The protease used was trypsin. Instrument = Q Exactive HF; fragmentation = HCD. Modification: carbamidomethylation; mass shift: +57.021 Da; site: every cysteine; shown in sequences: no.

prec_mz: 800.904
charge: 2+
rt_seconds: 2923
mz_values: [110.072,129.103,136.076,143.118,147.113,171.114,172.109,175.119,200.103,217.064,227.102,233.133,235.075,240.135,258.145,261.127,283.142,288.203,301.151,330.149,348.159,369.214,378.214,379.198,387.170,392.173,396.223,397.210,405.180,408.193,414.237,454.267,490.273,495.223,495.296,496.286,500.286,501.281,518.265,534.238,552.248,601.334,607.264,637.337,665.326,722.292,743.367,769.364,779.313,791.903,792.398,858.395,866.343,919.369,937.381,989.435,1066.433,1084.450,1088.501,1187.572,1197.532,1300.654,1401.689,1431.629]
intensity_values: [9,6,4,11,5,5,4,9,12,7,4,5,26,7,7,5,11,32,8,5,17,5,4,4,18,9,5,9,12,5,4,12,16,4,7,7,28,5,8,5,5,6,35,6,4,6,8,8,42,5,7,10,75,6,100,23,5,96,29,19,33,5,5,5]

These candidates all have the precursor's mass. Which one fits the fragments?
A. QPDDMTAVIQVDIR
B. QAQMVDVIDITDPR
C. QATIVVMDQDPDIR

C - QATIVVMDQDPDIR. Number of matched b and y ions: 2 for A, 5 for B and 14 for C.

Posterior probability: 99%
Marked peaks: 288.203 y2 | 1088.501 y9 | 500.286 y4 | 989.435 y8 | 1187.572 y10 | 200.103 b2 | 283.142 b3-H2O | 858.395 y7 | 397.210 b4-NH3 | 175.119 y1 | 301.151 b3 | 743.367 y6 | 495.296 b5-H2O | 792.398 parent-NH3++ | 396.223 b4-H2O | 1300.654 y11 | 1401.689 y12 | 791.903 parent-H2O++ | 172.109 a2 | 495.223 y8++ | 414.237 b4
Likely co-fragmented peptide: GISM[Oxidation]LFASGDSGAGCR (2+), giving 171.114 b2 | 258.145 b3 | 392.173 y3 | 405.180 b4 | 518.265 b5 | 607.264 y6 | 722.292 y7 | 779.313 y8 | 866.343 y9 | 937.381 y10 | 1084.450 y11 | 1197.532 y12